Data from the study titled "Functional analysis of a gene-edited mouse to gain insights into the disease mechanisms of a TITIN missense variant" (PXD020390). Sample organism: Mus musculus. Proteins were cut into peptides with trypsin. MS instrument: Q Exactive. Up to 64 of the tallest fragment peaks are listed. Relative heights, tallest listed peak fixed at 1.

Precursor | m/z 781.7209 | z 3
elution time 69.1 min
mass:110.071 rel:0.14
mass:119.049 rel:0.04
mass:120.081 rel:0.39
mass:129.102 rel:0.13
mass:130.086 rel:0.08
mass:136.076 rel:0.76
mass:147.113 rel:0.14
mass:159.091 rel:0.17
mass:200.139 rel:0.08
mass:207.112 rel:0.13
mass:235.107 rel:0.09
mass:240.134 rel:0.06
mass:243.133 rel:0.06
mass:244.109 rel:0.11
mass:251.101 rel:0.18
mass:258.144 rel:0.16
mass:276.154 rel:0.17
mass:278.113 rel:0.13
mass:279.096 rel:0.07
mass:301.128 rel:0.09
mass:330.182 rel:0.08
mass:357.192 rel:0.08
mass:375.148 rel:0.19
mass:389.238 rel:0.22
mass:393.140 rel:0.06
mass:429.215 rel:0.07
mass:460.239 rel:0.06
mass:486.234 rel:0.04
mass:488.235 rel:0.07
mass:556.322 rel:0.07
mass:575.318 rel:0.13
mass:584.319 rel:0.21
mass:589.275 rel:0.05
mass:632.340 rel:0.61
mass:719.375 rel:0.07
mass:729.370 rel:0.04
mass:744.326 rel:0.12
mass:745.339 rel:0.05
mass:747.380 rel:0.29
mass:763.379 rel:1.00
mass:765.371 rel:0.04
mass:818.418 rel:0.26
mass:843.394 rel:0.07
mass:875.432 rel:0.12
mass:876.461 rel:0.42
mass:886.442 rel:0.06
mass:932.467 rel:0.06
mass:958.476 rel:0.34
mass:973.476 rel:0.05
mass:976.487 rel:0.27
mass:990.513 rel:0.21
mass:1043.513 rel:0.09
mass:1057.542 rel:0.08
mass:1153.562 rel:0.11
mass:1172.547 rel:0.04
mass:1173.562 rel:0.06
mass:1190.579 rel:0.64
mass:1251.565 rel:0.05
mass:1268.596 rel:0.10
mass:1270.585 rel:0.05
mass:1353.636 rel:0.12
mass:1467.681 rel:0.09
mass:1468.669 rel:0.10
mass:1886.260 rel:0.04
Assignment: FSLVHYAGTVDYNIMGWLEK (prob. 99%)
Mods: none
Chemical formula: C110H159N25O30S
Calculated monoisotopic mass: 2342.1405 Da
Mass error: +0.1 ppm
Bond coverage: 16 of 19
From protein: Myosin-6 (Myh6, Q02566)
Protein positions: 578-597
Precursor neutral mass: 2342.141 Da
Peptide ends: one end was not made by the enzyme
Annotated peaks:
mass:110.071 rel:0.14 id:imm H
mass:119.049 rel:0.04 id:none
mass:120.081 rel:0.39 id:imm F
mass:129.102 rel:0.13 id:y1-H2O
mass:130.086 rel:0.08 id:y1-NH3
mass:136.076 rel:0.76 id:imm Y
mass:147.113 rel:0.14 id:y1
mass:159.091 rel:0.17 id:imm W
mass:200.139 rel:0.08 id:none
mass:207.112 rel:0.13 id:a2
mass:235.107 rel:0.09 id:b2
mass:240.134 rel:0.06 id:none
mass:243.133 rel:0.06 id:int LE
mass:244.109 rel:0.11 id:int GW
mass:251.101 rel:0.18 id:int DY-CO
mass:258.144 rel:0.16 id:y2-H2O
mass:276.154 rel:0.17 id:y2
mass:278.113 rel:0.13 id:int YN
mass:279.096 rel:0.07 id:int DY
mass:301.128 rel:0.09 id:int HY
mass:330.182 rel:0.08 id:b3-H2O
mass:357.192 rel:0.08 id:int GWL
mass:375.148 rel:0.19 id:int MGW
mass:389.238 rel:0.22 id:y3
mass:393.140 rel:0.06 id:int DYN
mass:429.215 rel:0.07 id:b8-H2O²⁺
mass:460.239 rel:0.06 id:none
mass:486.234 rel:0.04 id:int GWLE
mass:488.235 rel:0.07 id:int IMGW
mass:556.322 rel:0.07 id:a5
mass:575.318 rel:0.13 id:y4
mass:584.319 rel:0.21 id:b5
mass:589.275 rel:0.05 id:none
mass:632.340 rel:0.61 id:y5
mass:719.375 rel:0.07 id:none
mass:729.370 rel:0.04 id:b6-H2O
mass:744.326 rel:0.12 id:none
mass:745.339 rel:0.05 id:none
mass:747.380 rel:0.29 id:b6
mass:763.379 rel:1.00 id:y6
mass:765.371 rel:0.04 id:none
mass:818.418 rel:0.26 id:b7
mass:843.394 rel:0.07 id:none
mass:875.432 rel:0.12 id:b8
mass:876.461 rel:0.42 id:y7
mass:886.442 rel:0.06 id:none
mass:932.467 rel:0.06 id:none
mass:958.476 rel:0.34 id:b9-H2O
mass:973.476 rel:0.05 id:y8-NH3
mass:976.487 rel:0.27 id:b9
mass:990.513 rel:0.21 id:y8
mass:1043.513 rel:0.09 id:none
mass:1057.542 rel:0.08 id:b10-H2O
mass:1153.562 rel:0.11 id:y9
mass:1172.547 rel:0.04 id:none
mass:1173.562 rel:0.06 id:none
mass:1190.579 rel:0.64 id:b11
mass:1251.565 rel:0.05 id:y10-NH3
mass:1268.596 rel:0.10 id:y10
mass:1270.585 rel:0.05 id:none
mass:1353.636 rel:0.12 id:b12
mass:1467.681 rel:0.09 id:b13
mass:1468.669 rel:0.10 id:none
mass:1886.260 rel:0.04 id:none